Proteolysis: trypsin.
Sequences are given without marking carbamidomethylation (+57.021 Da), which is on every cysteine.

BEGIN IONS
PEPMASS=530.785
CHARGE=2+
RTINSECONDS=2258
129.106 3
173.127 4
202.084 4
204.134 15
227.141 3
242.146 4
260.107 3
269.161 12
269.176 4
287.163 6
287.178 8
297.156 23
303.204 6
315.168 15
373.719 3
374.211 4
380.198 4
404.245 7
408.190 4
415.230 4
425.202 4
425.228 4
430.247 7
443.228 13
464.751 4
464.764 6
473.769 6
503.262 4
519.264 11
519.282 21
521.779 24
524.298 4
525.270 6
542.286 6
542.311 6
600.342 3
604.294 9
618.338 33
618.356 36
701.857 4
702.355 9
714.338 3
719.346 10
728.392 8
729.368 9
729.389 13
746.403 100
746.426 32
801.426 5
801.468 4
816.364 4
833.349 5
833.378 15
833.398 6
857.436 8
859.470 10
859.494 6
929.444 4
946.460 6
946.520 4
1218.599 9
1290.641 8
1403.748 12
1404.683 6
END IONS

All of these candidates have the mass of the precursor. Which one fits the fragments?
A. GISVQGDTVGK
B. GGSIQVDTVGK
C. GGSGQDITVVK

Choose B, GGSIQVDTVGK. The matched b and y ions number 6 for A, 15 for B and 5 for C.

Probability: 99%
Marked peaks: {"202.084": "b3", "204.134": "y2", "297.156": "b4-H2O", "303.204": "y3", "315.168": "b4", "404.245": "y4", "415.230": "a5", "430.247": "y8(2+)", "443.228": "b5", "464.764": "y9-H2O(2+)", "473.769": "y9(2+)", "519.282": "y5", "521.779": "precursor-H2O(2+)", "525.270": "b6-NH3", "542.286": "b6", "600.342": "y6-H2O", "618.338": "y6", "728.392": "y7-H2O", "729.368": "y7-NH3", "746.403": "y7", "857.436": "b9", "859.494": "y8", "946.520": "y9"}